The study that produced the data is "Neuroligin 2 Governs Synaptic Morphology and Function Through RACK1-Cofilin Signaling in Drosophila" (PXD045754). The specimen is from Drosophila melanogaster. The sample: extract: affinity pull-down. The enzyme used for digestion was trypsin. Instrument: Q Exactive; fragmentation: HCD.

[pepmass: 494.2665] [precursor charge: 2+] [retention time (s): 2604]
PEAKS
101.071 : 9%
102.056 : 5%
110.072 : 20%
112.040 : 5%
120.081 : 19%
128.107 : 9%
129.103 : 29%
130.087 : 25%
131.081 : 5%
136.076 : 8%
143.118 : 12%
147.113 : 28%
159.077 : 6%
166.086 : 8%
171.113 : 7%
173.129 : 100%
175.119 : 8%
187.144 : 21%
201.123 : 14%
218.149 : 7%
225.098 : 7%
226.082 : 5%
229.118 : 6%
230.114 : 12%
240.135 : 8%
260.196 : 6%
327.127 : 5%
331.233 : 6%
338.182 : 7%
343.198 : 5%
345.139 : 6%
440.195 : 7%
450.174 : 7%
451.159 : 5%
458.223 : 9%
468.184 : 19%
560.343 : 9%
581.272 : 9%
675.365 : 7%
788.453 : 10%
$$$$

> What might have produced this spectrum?
1) [Acetyl]-SNSHLFLK, 99%

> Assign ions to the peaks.
102.056 a1; 110.072 H immonium; 120.081 F immonium; 129.103 y1-18; 130.087 y1-17; 147.113 y1; 226.082 b2-18; 260.196 y2; 338.182 internal-SHL; 450.174 b4-18; 451.159 b4-17; 468.184 b4; 581.272 b5
Probably co-isolated: SILDTQLAK (2+, m/z 494.79): 201.123 b2; 218.149 y2; 331.233 y3; 560.343 y5; 675.365 y6; 788.453 y7